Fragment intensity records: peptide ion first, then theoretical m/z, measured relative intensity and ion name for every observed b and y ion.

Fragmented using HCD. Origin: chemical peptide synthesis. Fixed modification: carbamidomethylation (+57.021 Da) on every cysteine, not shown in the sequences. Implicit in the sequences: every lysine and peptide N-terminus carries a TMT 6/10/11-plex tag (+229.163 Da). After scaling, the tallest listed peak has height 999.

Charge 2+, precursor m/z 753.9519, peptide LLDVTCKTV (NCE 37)
343.25 779 [b1]
456.34 300 [b2]
571.37 999 [b3]
576.39 150 [y3]
644.89 160 [b7(2+)]
670.43 210 [b4]
695.41 110 [b8(2+)]
736.42 190 [y4]
771.48 130 [b5]
837.47 240 [y5]
931.51 50 [b6]
936.54 260 [y6]
1051.57 170 [y7]
1164.65 190 [y8]

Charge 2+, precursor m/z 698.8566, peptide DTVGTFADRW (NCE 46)
205.10 110 [y1]
345.20 999 [b1]
361.20 789 [y2]
446.24 829 [b2]
476.23 40 [y3]
545.31 460 [b3]
547.26 60 [y4]
602.33 889 [b4]
694.33 30 [y5]
703.38 669 [b5]
850.45 130 [b6]
852.40 70 [y7]
921.49 30 [b7]
1052.52 180 [y9]

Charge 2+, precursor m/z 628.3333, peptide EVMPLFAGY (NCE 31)
182.08 160 [y1]
239.10 160 [y2]
310.14 50 [y3]
359.21 40 [b1]
457.21 10 [y4]
458.28 100 [b2]
589.32 549 [b3]
686.37 60 [b4]
799.46 999 [b5]
946.53 190 [b6]
1017.56 60 [b7]
1074.59 40 [b8]

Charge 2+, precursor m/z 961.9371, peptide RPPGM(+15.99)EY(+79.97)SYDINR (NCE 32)
175.12 210 [y1]
289.16 110 [y2]
386.27 999 [b1]
402.25 649 [y3]
483.32 20 [b2]
517.27 60 [y4]
637.40 40 [b4]
680.34 30 [y5]
761.32 30 [b10(2+)]
767.37 30 [y6]
769.31 30 [y12(2+)]
874.88 40 [b12(2+)]
1010.40 60 [y7]
1343.50 30 [y10]
1521.63 100 [b10]
1537.60 100 [y12]
1748.76 20 [b12]

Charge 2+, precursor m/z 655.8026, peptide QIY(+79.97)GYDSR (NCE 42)
175.12 150 [y1]
262.15 999 [y2]
358.23 270 [b1]
377.18 20 [y3]
471.31 110 [b2]
597.26 20 [y5]
714.34 30 [b3]
771.36 40 [b4]
840.29 10 [y6]
934.43 10 [b5]
953.38 10 [y7]
1049.45 40 [b6]

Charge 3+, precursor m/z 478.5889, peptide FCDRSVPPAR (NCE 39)
175.12 999 [y1]
220.63 140 [y4(2+)]
246.16 30 [y2]
343.21 220 [y3]
377.24 110 [b1]
391.74 430 [y7(2+)]
404.70 260 [b4(2+)]
440.26 779 [y4]
448.22 250 [b5(2+)]
497.75 749 [b6(2+)]
529.26 70 [y9(2+)]
537.27 100 [b2]
539.33 90 [y5]
546.28 190 [b7(2+)]
594.81 190 [b8(2+)]
626.36 210 [y6]
630.32 190 [b9(2+)]
652.30 250 [b3]

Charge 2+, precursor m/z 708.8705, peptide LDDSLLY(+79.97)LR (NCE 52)
175.12 899 [y1]
288.20 140 [y2]
343.25 280 [b1]
458.28 260 [b2]
531.23 50 [y3]
573.31 999 [b3]
644.32 50 [y4]
660.34 659 [b4]
773.42 220 [b5]
844.43 100 [y6]
959.46 40 [y7]

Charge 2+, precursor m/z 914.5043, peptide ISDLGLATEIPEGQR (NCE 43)
175.12 460 [y1]
303.18 60 [y2]
343.25 370 [b1]
360.20 619 [y3]
430.29 170 [b2]
489.24 30 [y4]
545.31 999 [b3]
557.30 30 [y10(2+)]
586.29 370 [y5]
658.40 150 [b4]
699.38 340 [y6]
715.42 599 [b5]
828.50 250 [b6]
899.54 160 [b7]
929.47 70 [y8]
1113.59 40 [y10]
1129.63 120 [b9]
1170.61 110 [y11]
1242.71 20 [b10]
1283.70 260 [y12]
1398.72 40 [y13]
1485.75 80 [y14]
1653.89 20 [b14]

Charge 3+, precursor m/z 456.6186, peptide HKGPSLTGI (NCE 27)
132.10 220 [y1]
189.12 490 [y2]
290.17 150 [y3]
362.75 80 [b2(2+)]
367.23 30 [b1]
391.26 100 [b3(2+)]
483.30 420 [b5(2+)]
539.84 989 [b6(2+)]
590.37 999 [b7(2+)]
618.88 989 [b8(2+)]

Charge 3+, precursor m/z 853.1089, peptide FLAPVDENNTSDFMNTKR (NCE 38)
175.12 270 [y1]
377.24 659 [b1]
439.76 40 [y5(2+)]
490.32 749 [b2]
513.29 679 [y6(2+)]
561.36 999 [b3]
614.32 60 [y8(2+)]
658.41 60 [b4]
664.85 70 [y9(2+)]
747.47 80 [y4]
757.48 150 [b5]
778.89 90 [y11(2+)]
843.41 190 [y12(2+)]
872.51 310 [b6]
878.51 60 [y5]
900.92 60 [y13(2+)]
998.98 360 [y15(2+)]
1001.55 110 [b7]
1025.58 160 [y6]
1034.50 120 [y16(2+)]
1091.04 50 [y17(2+)]
1227.64 100 [y8]
1229.64 50 [b9]